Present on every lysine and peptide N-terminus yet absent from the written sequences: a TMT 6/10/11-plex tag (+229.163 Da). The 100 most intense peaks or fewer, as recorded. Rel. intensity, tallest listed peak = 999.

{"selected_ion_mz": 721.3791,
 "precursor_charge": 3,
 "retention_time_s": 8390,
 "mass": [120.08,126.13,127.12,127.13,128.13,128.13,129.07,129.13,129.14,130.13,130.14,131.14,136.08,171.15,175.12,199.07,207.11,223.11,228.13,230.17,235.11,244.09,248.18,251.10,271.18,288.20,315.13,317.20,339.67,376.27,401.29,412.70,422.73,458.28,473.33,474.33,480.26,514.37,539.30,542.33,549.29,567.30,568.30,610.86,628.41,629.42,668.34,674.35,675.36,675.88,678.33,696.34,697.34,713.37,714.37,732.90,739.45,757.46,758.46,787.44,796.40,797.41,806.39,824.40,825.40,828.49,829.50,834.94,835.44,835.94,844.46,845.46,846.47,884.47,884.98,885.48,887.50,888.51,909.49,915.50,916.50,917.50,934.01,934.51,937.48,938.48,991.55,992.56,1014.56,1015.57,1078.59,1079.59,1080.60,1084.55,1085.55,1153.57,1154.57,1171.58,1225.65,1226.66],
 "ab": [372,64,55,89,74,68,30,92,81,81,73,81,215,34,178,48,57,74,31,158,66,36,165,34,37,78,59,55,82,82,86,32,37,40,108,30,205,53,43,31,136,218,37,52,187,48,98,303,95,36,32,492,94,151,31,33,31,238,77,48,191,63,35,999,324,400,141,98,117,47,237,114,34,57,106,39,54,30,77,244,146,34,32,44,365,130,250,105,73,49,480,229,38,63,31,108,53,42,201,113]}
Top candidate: SYSEQLFSYAENILIR (99%)
Modifications: only the fixed ones
Calculated monoisotopic mass: 2161.1258 Da
Intensity explained: 74%
Protein's organism: Drosophila melanogaster
Order not fixed by the main ion series: none
Annotated peaks:
120.08 → immonium F
126.13 → tag reporter
127.12 → tag reporter
127.13 → tag reporter
128.13 → tag reporter
128.13 → tag reporter
129.13 → tag reporter
129.14 → tag reporter
130.13 → tag reporter
130.14 → tag reporter
131.14 → tag reporter
136.08 → immonium Y
175.12 → y1
207.11 → internal FS-28
223.11 → internal YS-28
228.13 → internal NI
230.17 → intact tag
235.11 → internal FS
244.09 → internal EN
251.10 → internal YS
271.18 → y2-17
288.20 → y2
315.13 → internal AEN
317.20 → b1
401.29 → y3
480.26 → b2
514.37 → y4
539.30 → a3
549.29 → b3-18
567.30 → b3
568.30 → b3+i
628.41 → y5
629.42 → y5+i
668.34 → a4
678.33 → b4-18
696.34 → b4
697.34 → b4+i
739.45 → y6-18
757.46 → y6
758.46 → y6+i
796.40 → a5
797.41 → a5+i
806.39 → b5-18
824.40 → b5
825.40 → b5+i
828.49 → y7
829.50 → y7+i
909.49 → a6
937.48 → b6
938.48 → b6+i
991.55 → y8
992.56 → y8+i
1078.59 → y9
1079.59 → y9+i
1080.60 → y9+2i
1084.55 → b7
1085.55 → b7+i
1153.57 → b8-18
1154.57 → b8-18+i
1171.58 → b8
1225.65 → y10
1226.66 → y10+i

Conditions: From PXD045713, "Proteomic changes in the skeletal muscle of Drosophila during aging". The analysed material came from Drosophila melanogaster. Experimental condition: run type: fraction series; strain: w1118; material: thorax (skeletal muscle), male; mixed conditions: age 1 week and 8 weeks; fraction: 1. Digest: trypsin. The mass spectrometer used was Orbitrap Fusion, with HCD as the fragmentation method.